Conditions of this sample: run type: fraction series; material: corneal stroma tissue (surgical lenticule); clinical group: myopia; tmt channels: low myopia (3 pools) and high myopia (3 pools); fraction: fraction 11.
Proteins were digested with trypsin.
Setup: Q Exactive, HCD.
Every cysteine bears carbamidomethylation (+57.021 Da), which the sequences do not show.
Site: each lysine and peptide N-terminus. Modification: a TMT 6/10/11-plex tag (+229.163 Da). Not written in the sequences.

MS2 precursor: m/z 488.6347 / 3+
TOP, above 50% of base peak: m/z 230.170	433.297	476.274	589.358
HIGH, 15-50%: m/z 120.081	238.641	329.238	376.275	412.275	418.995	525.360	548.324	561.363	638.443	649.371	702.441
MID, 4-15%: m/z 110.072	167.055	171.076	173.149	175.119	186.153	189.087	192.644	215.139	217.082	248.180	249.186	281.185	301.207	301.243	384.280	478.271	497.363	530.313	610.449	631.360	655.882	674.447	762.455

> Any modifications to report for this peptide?
Yes, this peptide has oxidation on M2.

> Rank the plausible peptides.
- VM[Oxidation]ILITDGK: 0.99

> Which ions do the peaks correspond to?
189.087 [internal TD-CO], 215.139 [internal IT], 217.082 [internal TD], 230.170 [whole tag], 301.243 [a1], 329.238 [b1], 376.275 [y1], 412.275 [b2-CH4SO], 433.297 [y2], 476.274 [b2], 525.360 [b3-CH4SO], 530.313 [y3-H2O], 548.324 [y3], 561.363 [a3], 589.358 [b3], 631.360 [y4-H2O], 638.443 [b4-CH4SO], 649.371 [y4], 674.447 [a4], 702.441 [b4], 762.455 [y5]

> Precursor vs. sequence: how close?
Theoretical m/z = 488.6351, thus error = -0.8 ppm.